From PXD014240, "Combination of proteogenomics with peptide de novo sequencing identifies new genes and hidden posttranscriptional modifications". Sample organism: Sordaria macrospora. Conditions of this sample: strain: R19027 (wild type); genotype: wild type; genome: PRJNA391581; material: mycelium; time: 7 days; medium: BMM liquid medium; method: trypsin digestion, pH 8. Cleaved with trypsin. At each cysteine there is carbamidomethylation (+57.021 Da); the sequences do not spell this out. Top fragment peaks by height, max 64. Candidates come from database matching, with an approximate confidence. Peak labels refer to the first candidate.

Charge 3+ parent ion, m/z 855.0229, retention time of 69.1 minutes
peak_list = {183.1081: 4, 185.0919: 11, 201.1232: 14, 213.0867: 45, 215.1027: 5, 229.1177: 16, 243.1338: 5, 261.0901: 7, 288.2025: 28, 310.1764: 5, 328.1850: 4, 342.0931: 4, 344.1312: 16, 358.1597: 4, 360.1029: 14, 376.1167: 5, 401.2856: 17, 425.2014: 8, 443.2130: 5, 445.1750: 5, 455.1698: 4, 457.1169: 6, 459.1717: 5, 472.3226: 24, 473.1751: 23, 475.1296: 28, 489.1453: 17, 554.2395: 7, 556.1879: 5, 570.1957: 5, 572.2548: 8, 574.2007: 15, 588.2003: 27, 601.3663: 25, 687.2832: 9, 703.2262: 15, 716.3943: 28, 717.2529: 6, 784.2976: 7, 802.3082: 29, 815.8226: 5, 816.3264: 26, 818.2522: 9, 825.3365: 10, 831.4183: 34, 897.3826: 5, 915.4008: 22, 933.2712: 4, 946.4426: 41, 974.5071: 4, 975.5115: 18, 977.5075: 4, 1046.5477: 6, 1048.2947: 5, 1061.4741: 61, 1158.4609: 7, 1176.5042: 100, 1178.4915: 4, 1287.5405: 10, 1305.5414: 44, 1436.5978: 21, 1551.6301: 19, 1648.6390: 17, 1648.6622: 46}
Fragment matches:
- y2, 288.2025
- y3, 401.2856
- y4, 472.3226
- y5, 601.3663
- y6, 716.3943
- y7, 831.4183
- y8, 946.4426
- y9, 1061.4741
- y10, 1176.5042
- y11, 1305.5414
- y14, 1648.6622
- b2, 229.1177
- b3, 328.1850
- b4, 443.2130
- b5, 572.2548
- b6, 687.2832
- b7, 802.3082
- b8, 915.4008
- y11-H2O, 1287.5405
- y14-H2O^2, 815.8226
- y14-NH3^2, 816.3264
- b3-H2O, 310.1764
- b4-H2O, 425.2014
- b5-H2O, 554.2395
- b7-H2O, 784.2976
- b8-H2O, 897.3826
- a2, 201.1232
- int(PD-CO), 185.0919
- int(PD), 213.0867
- int(VD), 215.1027
- int(ME), 261.0901
- int(DED-H2O), 342.0931
- int(DED), 360.1029
- int(DME), 376.1167
- int(VDED), 459.1717
- int(DEDD), 475.1296
- int(PDMED), 588.2003
- int(PDMEDD), 703.2262
What it could be:
#1 EVVDEDDIPDMEDDDDDEAIIR (0.99)
Mods: none; Formula: C103H159N25O49S; Calculated mass: 2562.0439 Da; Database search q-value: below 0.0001; Source protein: Autophagy-related protein 3 (SMACR_05399, A0A8S8ZMV5); Position in protein: 139-160; Taxon: Sordaria macrospora